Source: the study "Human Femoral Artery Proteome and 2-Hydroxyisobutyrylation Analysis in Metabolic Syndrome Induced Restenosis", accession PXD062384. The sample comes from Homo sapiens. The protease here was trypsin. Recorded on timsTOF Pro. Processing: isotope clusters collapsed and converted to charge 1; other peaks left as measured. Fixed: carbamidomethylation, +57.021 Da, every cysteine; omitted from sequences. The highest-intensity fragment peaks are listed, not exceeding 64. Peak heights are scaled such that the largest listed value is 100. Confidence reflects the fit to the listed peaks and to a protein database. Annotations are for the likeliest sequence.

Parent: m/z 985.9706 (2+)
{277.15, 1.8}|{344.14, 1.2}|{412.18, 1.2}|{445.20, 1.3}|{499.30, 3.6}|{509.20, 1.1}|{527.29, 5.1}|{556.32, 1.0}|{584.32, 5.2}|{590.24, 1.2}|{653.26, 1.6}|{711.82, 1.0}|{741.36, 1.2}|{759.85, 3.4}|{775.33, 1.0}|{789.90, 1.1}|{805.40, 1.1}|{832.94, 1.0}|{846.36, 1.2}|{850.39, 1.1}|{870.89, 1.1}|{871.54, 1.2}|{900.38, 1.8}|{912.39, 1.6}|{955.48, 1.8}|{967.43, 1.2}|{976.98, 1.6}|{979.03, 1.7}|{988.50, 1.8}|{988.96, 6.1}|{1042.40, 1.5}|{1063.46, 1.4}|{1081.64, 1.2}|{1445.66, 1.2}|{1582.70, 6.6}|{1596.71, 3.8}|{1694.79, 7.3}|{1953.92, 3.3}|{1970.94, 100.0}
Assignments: b2 277.15, a4 499.30, b4 527.29, a5 556.32, b5 584.32, b12^2+ 741.36, y7 900.38, precursor-H2O^2+ 976.98, b13 1596.71, y14 1694.79, precursor 1970.94
Possible sequences:
* YLIHGPNLYCYSDVEK	more likely than not
Precursor neutral mass: 1969.927 Da